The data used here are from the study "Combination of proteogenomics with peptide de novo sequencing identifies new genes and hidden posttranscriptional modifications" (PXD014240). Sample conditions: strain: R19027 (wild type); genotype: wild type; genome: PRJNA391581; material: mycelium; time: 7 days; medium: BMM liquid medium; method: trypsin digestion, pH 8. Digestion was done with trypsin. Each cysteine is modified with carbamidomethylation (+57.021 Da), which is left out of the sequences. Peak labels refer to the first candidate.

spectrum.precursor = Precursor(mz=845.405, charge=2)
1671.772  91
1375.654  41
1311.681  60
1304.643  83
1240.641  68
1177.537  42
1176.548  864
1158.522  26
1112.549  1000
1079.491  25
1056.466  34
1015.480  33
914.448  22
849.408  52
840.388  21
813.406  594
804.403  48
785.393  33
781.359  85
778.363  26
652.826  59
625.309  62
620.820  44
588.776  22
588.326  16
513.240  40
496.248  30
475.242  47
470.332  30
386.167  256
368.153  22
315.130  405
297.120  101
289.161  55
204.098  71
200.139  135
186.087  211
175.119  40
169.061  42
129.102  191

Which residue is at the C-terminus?
R = arginine.

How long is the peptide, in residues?
The peptide is 15 residues long.

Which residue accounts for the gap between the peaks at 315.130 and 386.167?
The residue mass of alanine (A) is 71.037, which matches the gap of 71.037.

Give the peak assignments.
175.119 (y1 +R); 289.161 (y3 +GG); 475.242 (y4 +W); 588.326 (y5 +L); 849.408 (y7 +NM(ox)); 1079.491 (y9 +TE); 1176.548 (y10 +P); 588.776 (y10(2+)); 1304.643 (y11 +K); 652.826 (y11(2+)); 315.130 (b3 +(ac)-SGQ); 386.167 (b4 +A); 914.448 (y8-CH4SO); 1112.549 (y10-CH4SO); 1240.641 (y11-CH4SO); 1311.681 (y12-CH4SO); 169.061 (b2-H2O); 297.120 (b3-H2O); 368.153 (b4-H2O); 496.248 (b5-H2O); 813.406 (precursor-CH4SO(2+)); 186.087 (GQ internal); 200.139 (AK internal)

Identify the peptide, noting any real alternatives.
(ac)-SGQAKPTENM(ox)LWGGR (0.99)

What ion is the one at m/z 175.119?
Ion y1 is the peak at m/z 175.119: the last residue (R), charge 1+.